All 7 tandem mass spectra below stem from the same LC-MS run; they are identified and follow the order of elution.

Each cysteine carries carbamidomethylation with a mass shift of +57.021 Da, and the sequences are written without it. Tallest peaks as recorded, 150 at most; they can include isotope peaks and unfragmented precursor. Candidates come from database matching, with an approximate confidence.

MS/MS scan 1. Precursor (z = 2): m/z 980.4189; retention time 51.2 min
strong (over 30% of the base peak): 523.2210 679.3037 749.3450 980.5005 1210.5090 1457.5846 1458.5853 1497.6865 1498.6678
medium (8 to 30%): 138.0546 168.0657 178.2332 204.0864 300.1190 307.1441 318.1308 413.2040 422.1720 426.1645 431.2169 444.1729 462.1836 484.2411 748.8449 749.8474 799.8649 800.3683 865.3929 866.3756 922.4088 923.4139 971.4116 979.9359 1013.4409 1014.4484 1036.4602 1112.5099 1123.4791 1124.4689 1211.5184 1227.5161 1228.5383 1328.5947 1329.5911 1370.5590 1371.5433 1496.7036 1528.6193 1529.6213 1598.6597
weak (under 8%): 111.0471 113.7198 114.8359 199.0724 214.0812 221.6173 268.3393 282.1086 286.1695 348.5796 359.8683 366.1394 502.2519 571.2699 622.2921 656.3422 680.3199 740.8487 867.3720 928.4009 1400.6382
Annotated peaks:
m/z 199.0724: b2-H2O
m/z 300.1190: b3-H2O
m/z 307.1441: y2
m/z 318.1308: b3
m/z 413.2040: b4-H2O
m/z 422.1720: y3
m/z 431.2169: b4
m/z 484.2411: b5-H2O
m/z 502.2519: b5
m/z 523.2210: y4
m/z 571.2699: b6-H2O
m/z 622.2921: y5
m/z 679.3037: y6
m/z 865.3929: y7
m/z 922.4088: y8
m/z 923.4139: y8 M+1
m/z 971.4116: prec-NH3²⁺
m/z 1036.4602: y9
m/z 1123.4791: y10
m/z 1210.5090: y11
m/z 1211.5184: y11 M+1
m/z 1370.5590: y12
m/z 1457.5846: y13
m/z 1458.5853: y13 M+1
m/z 1528.6193: y14
m/z 1529.6213: y14 M+1
Match: ESTLASCSSNGWGVTDCK picked at isotope +1, 99%
Protein match: Lysyl oxidase homolog 2 (Loxl2, P58022)
Species: Mus musculus

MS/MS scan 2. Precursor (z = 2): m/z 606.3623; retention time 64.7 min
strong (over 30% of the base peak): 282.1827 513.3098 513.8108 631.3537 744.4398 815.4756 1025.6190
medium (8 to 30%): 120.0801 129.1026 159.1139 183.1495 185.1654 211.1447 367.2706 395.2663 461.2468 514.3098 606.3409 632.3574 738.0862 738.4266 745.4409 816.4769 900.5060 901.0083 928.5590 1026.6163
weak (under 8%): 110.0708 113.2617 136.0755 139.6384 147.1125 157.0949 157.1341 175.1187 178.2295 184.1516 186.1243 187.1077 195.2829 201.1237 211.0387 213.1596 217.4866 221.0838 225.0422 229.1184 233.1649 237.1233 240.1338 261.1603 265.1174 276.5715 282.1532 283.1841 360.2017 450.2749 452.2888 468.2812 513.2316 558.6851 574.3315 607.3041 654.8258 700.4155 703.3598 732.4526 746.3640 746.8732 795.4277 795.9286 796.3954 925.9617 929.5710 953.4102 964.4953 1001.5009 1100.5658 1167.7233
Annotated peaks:
m/z 159.1139: a2
m/z 175.1187: y1
m/z 183.1495: int. PL-CO
m/z 184.1516: int. PL-CO M+1
m/z 187.1077: b2
m/z 211.1447: int. PL
m/z 282.1827: int. PLA
m/z 283.1841: int. PLA M+1
m/z 360.2017: y3
m/z 395.2663: int. PLAI
m/z 450.2749: b5-H2O
m/z 452.2888: int. PLAIG
m/z 461.2468: y4
m/z 468.2812: b5
m/z 513.3098: y10²⁺
m/z 513.8108: y10²⁺ M+1
m/z 514.3098: y10²⁺ M+2
m/z 574.3315: y5
m/z 631.3537: y6
m/z 632.3574: y6 M+1
m/z 744.4398: y7
m/z 745.4409: y7 M+1
m/z 815.4756: y8
m/z 816.4769: y8 M+1
m/z 928.5590: y9
m/z 1025.6190: y10
m/z 1026.6163: y10 M+1
Match: SVPLAIGLTGQR, 99%
Protein match: RNA-binding protein 39 (Rbm39, Q8VH51)
Species: Mus musculus

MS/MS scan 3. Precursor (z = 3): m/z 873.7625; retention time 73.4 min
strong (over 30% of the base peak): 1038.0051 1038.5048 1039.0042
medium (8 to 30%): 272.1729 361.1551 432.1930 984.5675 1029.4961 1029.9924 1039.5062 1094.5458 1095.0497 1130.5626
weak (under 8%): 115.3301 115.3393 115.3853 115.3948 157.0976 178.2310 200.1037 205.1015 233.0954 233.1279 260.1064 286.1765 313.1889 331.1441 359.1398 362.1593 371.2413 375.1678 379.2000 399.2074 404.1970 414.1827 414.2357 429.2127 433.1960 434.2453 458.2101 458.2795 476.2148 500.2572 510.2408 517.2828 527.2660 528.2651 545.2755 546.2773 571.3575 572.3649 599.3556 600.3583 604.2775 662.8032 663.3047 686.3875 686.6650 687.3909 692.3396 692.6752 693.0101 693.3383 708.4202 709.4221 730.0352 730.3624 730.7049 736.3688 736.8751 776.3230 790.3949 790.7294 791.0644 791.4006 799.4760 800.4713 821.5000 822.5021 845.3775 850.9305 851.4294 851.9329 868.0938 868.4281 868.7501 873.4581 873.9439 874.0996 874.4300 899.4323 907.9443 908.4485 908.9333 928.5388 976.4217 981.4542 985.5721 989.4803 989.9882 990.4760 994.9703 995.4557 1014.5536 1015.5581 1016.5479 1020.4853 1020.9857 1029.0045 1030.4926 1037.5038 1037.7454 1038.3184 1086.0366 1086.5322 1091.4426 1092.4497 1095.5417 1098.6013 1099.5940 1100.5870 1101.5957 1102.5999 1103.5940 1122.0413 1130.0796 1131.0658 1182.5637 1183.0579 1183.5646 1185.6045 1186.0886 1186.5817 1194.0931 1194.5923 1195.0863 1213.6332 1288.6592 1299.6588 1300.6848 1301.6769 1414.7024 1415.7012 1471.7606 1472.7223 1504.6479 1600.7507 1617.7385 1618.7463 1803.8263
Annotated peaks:
m/z 200.1037: int. QA
m/z 205.1015: a2
m/z 233.0954: b2
m/z 260.1064: int. MQ
m/z 272.1729: y2
m/z 313.1889: int. QAL
m/z 331.1441: int. MQA
m/z 361.1551: b3
m/z 362.1593: b3 M+1
m/z 371.2413: y3
m/z 375.1678: int. PYN
m/z 404.1970: a4
m/z 414.1827: b4-H2O
m/z 432.1930: b4
m/z 433.1960: b4 M+1
m/z 458.2795: y4
m/z 476.2148: int. PYNT
m/z 517.2828: a5
m/z 527.2660: b5-H2O
m/z 528.2651: b5-H2O M+1
m/z 545.2755: b5
m/z 546.2773: b5 M+1
m/z 571.3575: y5
m/z 572.3649: y5 M+1
m/z 604.2775: int. PYNTQ
m/z 708.4202: y6
m/z 709.4221: y6 M+1
m/z 736.3688: y13²⁺
m/z 736.8751: y13²⁺ M+1
m/z 821.5000: y7
m/z 822.5021: y7 M+1
m/z 850.9305: y15²⁺
m/z 851.4294: y15²⁺ M+1
m/z 851.9329: y15²⁺ M+2
m/z 868.0938: prec-NH3³⁺
m/z 899.4323: y16-NH3²⁺
m/z 907.9443: y16²⁺
m/z 908.4485: y16²⁺ M+1
m/z 984.5675: y8
m/z 985.5721: y8 M+1
m/z 989.4803: y17²⁺
m/z 1020.4853: b9
m/z 1029.0045: y18-H2O²⁺
m/z 1029.4961: y18-NH3²⁺
m/z 1029.9924: y18-NH3²⁺ M+1
m/z 1030.4926: y18-NH3²⁺ M+2
m/z 1038.0051: y18²⁺
m/z 1038.5048: y18²⁺ M+1
m/z 1039.0042: y18²⁺ M+2
m/z 1039.5062: y18²⁺ M+3
m/z 1086.0366: y19-NH3²⁺
m/z 1086.5322: y19-NH3²⁺ M+1
m/z 1094.5458: y19²⁺
m/z 1095.0497: y19²⁺ M+1
m/z 1095.5417: y19²⁺ M+2
m/z 1099.5940: y9
m/z 1130.0796: y20²⁺
m/z 1194.0931: y21²⁺
m/z 1194.5923: y21²⁺ M+1
m/z 1195.0863: y21²⁺ M+2
m/z 1213.6332: y10
m/z 1300.6848: y11
m/z 1301.6769: y11 M+1
m/z 1414.7024: y12
m/z 1415.7012: y12 M+1
Match: TMQALPYNTQGNSNN(+0.98)YLHLSVPR, 90% or TMQALPYNTQGNSN(+0.98)NYLHLSVPR, 10%
Protein match: Complement C3 (C3, Q2UVX4)
Species: Bos taurus

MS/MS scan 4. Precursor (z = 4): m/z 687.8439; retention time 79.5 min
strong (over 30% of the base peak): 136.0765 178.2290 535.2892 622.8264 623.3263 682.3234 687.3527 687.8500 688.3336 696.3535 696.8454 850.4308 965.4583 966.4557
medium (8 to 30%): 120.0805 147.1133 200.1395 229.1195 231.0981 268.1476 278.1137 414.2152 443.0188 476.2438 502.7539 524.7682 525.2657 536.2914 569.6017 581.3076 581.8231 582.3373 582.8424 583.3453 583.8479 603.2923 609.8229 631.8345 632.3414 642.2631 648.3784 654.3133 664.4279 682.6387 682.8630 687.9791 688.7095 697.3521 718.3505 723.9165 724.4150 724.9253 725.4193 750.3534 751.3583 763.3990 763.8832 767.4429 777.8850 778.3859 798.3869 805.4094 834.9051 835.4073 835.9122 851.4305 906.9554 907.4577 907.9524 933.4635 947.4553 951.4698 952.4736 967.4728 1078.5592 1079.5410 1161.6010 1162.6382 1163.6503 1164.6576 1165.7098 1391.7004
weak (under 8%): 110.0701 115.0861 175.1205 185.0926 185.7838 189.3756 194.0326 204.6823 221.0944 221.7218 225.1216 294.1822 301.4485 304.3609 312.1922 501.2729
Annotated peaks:
m/z 110.0701: Imm-H
m/z 120.0805: Imm-F
m/z 136.0765: Imm-Y
m/z 147.1133: y1
m/z 229.1195: int. LD
m/z 231.0981: int. TE
m/z 268.1476: y5²⁺
m/z 278.1137: int. YN
m/z 294.1822: y2
m/z 312.1922: int. TPL
m/z 414.2152: b3
m/z 476.2438: b8²⁺
m/z 524.7682: b9²⁺
m/z 525.2657: b9²⁺ M+1
m/z 535.2892: y5
m/z 536.2914: y5 M+1
m/z 581.3076: b10²⁺
m/z 622.8264: b11-H2O²⁺
m/z 623.3263: b11-H2O²⁺ M+1
m/z 631.8345: b11²⁺
m/z 632.3414: b11²⁺ M+1
m/z 648.3784: y6
m/z 696.3535: b12²⁺
m/z 763.3990: y7
m/z 777.8850: b13²⁺
m/z 778.3859: b13²⁺ M+1
m/z 834.9051: b14²⁺
m/z 835.4073: b14²⁺ M+1
m/z 835.9122: b14²⁺ M+2
m/z 850.4308: b7
m/z 851.4305: b7 M+1
m/z 933.4635: b8-H2O
m/z 947.4553: y9-H2O
m/z 951.4698: b8
m/z 952.4736: b8 M+1
m/z 965.4583: y9
m/z 966.4557: y9 M+1
m/z 1078.5592: y10
m/z 1161.6010: b10
m/z 1391.7004: b12
Match: YLHAHLDTPLTEYNIDSDLPGSFK picked at isotope +2, 99%
Protein match: Tetratricopeptide repeat domain 13 (Ttc13, A0A1L1SSC7)
Species: Mus musculus

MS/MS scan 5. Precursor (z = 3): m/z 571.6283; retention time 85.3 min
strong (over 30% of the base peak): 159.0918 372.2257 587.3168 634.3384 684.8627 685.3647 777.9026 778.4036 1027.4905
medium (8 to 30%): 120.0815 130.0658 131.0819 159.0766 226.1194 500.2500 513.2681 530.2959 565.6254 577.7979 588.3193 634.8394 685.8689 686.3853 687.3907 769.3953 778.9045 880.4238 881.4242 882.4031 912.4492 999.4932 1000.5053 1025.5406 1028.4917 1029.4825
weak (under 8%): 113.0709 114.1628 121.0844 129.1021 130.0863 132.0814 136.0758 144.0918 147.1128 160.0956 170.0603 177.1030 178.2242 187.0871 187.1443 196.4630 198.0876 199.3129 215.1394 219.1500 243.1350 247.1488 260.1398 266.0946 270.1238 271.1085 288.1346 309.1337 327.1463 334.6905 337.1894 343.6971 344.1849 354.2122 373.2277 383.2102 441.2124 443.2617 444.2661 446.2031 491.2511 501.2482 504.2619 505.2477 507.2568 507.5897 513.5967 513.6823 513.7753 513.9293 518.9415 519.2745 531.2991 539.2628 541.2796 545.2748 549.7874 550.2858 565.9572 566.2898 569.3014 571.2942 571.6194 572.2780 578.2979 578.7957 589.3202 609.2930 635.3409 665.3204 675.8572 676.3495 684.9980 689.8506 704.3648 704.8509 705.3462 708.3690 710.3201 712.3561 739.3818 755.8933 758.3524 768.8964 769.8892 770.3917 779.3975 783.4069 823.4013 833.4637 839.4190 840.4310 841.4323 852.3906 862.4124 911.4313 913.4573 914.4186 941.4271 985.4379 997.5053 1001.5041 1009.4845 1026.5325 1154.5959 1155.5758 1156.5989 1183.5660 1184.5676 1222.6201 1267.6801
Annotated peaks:
m/z 120.0815: Imm-F
m/z 121.0844: Imm-F M+1
m/z 129.1021: y1-H2O
m/z 130.0863: y1-NH3
m/z 131.0819: a2
m/z 147.1128: y1
m/z 159.0766: b2
m/z 159.0918: Imm-W
m/z 160.0956: Imm-W M+1
m/z 187.1443: int. TL-CO
m/z 215.1394: int. TL
m/z 226.1194: int. PQ
m/z 260.1398: int. TW-CO
m/z 270.1238: int. TW-H2O
m/z 288.1346: int. TW
m/z 327.1463: b3-H2O
m/z 334.6905: y7-H2O²⁺
m/z 343.6971: y7²⁺
m/z 354.2122: y3-H2O
m/z 372.2257: y3
m/z 373.2277: y3 M+1
m/z 443.2617: y4
m/z 444.2661: y4 M+1
m/z 446.2031: b4
m/z 513.2681: y5-NH3
m/z 518.9415: y14³⁺
m/z 519.2745: y14³⁺ M+1
m/z 530.2959: y5
m/z 531.2991: y5 M+1
m/z 541.2796: b5-H2O
m/z 565.6254: prec-H2O³⁺
m/z 565.9572: prec-H2O³⁺ M+1
m/z 566.2898: prec-H2O³⁺ M+2
m/z 569.3014: y6-H2O
m/z 577.7979: y11²⁺
m/z 578.2979: y11²⁺ M+1
m/z 578.7957: y11²⁺ M+2
m/z 587.3168: y6
m/z 588.3193: y6 M+1
m/z 589.3202: y6 M+2
m/z 634.3384: y12²⁺
m/z 634.8394: y12²⁺ M+1
m/z 635.3409: y12²⁺ M+2
m/z 675.8572: y13-H2O²⁺
m/z 676.3495: y13-NH3²⁺
m/z 684.8627: y13²⁺
m/z 685.3647: y13²⁺ M+1
m/z 685.8689: y13²⁺ M+2
m/z 686.3853: y7
m/z 687.3907: y7 M+1
m/z 710.3201: b6
m/z 768.8964: y14-H2O²⁺
m/z 769.3953: y14-NH3²⁺
m/z 777.9026: y14²⁺
m/z 778.4036: y14²⁺ M+1
m/z 778.9045: y14²⁺ M+2
m/z 823.4013: b7
m/z 833.4637: y8
m/z 862.4124: b8-H2O
m/z 880.4238: b8
m/z 881.4242: b8 M+1
m/z 999.4932: a9
m/z 1000.5053: a9 M+1
m/z 1001.5041: a9 M+2
m/z 1009.4845: b9-H2O
m/z 1027.4905: b9
m/z 1028.4917: b9 M+1
m/z 1154.5959: y11
m/z 1183.5660: b11
m/z 1184.5676: b11 M+1
m/z 1267.6801: y12
Match: GTWTLELGFVGSAPQK with a sodium ion in place of a proton (+21.982 Da); the site is not settled, 90%
Protein match: Neuroendocrine convertase 2 (Pcsk2, P21661)
Species: Mus musculus

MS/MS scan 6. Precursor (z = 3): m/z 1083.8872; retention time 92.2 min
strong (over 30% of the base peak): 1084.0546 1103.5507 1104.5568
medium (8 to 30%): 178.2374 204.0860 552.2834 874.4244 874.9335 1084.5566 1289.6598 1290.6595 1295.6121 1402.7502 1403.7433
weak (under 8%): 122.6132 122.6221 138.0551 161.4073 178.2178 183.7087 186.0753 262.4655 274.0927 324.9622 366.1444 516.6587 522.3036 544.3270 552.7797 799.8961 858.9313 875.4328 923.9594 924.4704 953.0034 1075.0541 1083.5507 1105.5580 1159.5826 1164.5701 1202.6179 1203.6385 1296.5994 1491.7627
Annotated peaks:
m/z 544.3270: y4
m/z 552.2834: y9²⁺
m/z 874.4244: b16²⁺
m/z 874.9335: b16²⁺ M+1
m/z 875.4328: b16²⁺ M+2
m/z 923.9594: b17²⁺
m/z 1103.5507: y9
m/z 1104.5568: y9 M+1
m/z 1105.5580: y9 M+2
m/z 1164.5701: b10
m/z 1202.6179: y10
m/z 1289.6598: y11
m/z 1290.6595: y11 M+1
m/z 1295.6121: b11
m/z 1402.7502: y12
m/z 1403.7433: y12 M+1
m/z 1491.7627: b13
Match: LKEMAEEYLGMPVANAVISVPAEFDLQQR picked at isotope +1, 90%
Protein match: Heat shock 70 kDa protein 13 (Hspa13, Q8BM72)
Species: Mus musculus

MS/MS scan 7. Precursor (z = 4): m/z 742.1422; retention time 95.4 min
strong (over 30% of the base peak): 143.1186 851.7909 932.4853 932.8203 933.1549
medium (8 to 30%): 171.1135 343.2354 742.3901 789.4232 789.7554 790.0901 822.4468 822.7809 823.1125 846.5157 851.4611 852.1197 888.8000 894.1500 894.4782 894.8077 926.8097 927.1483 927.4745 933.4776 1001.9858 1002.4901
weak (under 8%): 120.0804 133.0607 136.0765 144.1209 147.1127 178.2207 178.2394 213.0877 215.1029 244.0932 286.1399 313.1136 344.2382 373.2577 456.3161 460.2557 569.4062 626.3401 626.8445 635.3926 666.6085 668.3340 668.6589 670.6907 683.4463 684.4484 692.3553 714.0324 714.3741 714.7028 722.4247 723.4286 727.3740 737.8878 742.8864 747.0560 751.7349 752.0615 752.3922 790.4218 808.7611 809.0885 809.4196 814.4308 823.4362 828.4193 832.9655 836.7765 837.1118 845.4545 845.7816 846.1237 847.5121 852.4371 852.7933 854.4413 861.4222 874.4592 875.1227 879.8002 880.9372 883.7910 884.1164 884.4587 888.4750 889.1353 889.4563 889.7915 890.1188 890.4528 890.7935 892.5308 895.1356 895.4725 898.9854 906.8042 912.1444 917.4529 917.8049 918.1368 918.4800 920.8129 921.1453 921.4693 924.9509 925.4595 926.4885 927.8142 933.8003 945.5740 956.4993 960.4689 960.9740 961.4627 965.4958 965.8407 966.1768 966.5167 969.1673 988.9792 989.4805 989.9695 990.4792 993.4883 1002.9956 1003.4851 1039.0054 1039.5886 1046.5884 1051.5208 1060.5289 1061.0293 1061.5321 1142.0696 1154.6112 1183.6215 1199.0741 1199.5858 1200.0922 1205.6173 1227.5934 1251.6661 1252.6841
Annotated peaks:
m/z 136.0765: Imm-Y
m/z 143.1186: a2
m/z 144.1209: a2 M+1
m/z 147.1127: y1
m/z 171.1135: b2
m/z 215.1029: int. VD
m/z 244.0932: int. DQ
m/z 286.1399: b3
m/z 343.2354: y3
m/z 344.2382: y3 M+1
m/z 456.3161: y4
m/z 569.4062: y5
m/z 683.4463: y6
m/z 684.4484: y6 M+1
m/z 714.0324: y19³⁺
m/z 737.8878: prec-NH3⁴⁺
m/z 751.7349: y20³⁺
m/z 789.4232: y21³⁺
m/z 789.7554: y21³⁺ M+1
m/z 790.0901: y21³⁺ M+2
m/z 790.4218: y21³⁺ M+3
m/z 822.4468: y22³⁺
m/z 822.7809: y22³⁺ M+1
m/z 823.1125: y22³⁺ M+2
m/z 846.5157: y7
m/z 847.5121: y7 M+1
m/z 851.4611: y23³⁺
m/z 851.7909: y23³⁺ M+1
m/z 852.1197: y23³⁺ M+2
m/z 894.1500: y24³⁺
m/z 894.4782: y24³⁺ M+1
m/z 894.8077: y24³⁺ M+2
m/z 895.1356: y24³⁺ M+3
m/z 924.9509: b17²⁺
m/z 925.4595: b17²⁺ M+1
m/z 932.4853: y25³⁺
m/z 932.8203: y25³⁺ M+1
m/z 933.1549: y25³⁺ M+2
m/z 945.5740: y8
m/z 960.4689: b18²⁺
m/z 960.9740: b18²⁺ M+1
m/z 965.4958: y26³⁺
m/z 1001.9858: b19-H2O²⁺
m/z 1002.4901: b19-H2O²⁺ M+1
m/z 1002.9956: b19-H2O²⁺ M+2
m/z 1051.5208: b20-H2O²⁺
m/z 1060.5289: b20²⁺
m/z 1061.0293: b20²⁺ M+1
m/z 1061.5321: b20²⁺ M+2
m/z 1142.0696: b21²⁺
m/z 1183.6215: y21²⁺
m/z 1199.0741: b22²⁺
m/z 1199.5858: b22²⁺ M+1
m/z 1200.0922: b22²⁺ M+2
Match: AVDQSVLLMRPEAELSAATVYNLLPVK with a calcium ion in place of two protons (+37.947 Da) (unlocalised), 90%
Protein match: Alpha-2-macroglobulin (A2M, Q7SIH1)
Species: Bos taurus

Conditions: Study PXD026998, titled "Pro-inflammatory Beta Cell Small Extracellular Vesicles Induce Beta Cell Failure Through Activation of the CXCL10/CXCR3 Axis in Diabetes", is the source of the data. Organism: Mus musculus. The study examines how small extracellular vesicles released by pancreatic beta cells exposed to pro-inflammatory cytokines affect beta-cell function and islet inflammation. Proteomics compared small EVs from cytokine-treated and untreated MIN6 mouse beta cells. Conditions of this sample: strain: MIN6; material: small extracellular vesicles from beta cells. The enzyme used for digestion was trypsin. Acquisition: HCD on Orbitrap Fusion Lumos.